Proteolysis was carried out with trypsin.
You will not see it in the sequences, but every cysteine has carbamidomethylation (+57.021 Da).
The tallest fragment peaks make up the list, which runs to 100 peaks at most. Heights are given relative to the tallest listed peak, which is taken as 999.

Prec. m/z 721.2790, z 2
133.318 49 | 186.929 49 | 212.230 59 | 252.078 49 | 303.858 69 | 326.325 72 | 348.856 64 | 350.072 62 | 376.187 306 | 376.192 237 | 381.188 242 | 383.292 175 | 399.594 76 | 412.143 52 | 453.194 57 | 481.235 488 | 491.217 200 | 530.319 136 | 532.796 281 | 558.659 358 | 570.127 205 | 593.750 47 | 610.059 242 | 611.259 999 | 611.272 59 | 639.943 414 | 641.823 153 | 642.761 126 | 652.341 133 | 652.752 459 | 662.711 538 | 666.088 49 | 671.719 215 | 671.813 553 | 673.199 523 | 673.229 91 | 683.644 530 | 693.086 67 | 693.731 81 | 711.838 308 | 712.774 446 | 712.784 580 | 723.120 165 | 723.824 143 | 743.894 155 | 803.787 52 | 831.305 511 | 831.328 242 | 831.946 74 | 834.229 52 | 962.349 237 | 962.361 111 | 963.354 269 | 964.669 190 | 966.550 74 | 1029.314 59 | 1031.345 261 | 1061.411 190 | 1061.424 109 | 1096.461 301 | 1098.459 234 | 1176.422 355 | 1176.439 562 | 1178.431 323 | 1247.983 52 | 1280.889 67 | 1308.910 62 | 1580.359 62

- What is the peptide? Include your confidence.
  HQDVMPY(+79.97)DSNR (secure)

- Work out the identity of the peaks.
  376.192 → y3+
491.217 → y4+
611.259 → b5+
652.752 → y10++
712.774 → precursor-NH3++
831.305 → y6+
962.349 → y7+
963.354 → y7+ isotope
1061.411 → y8+
1176.439 → y9+

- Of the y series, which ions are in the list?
  y3, y4, y6, y7, y8, y9 and y10.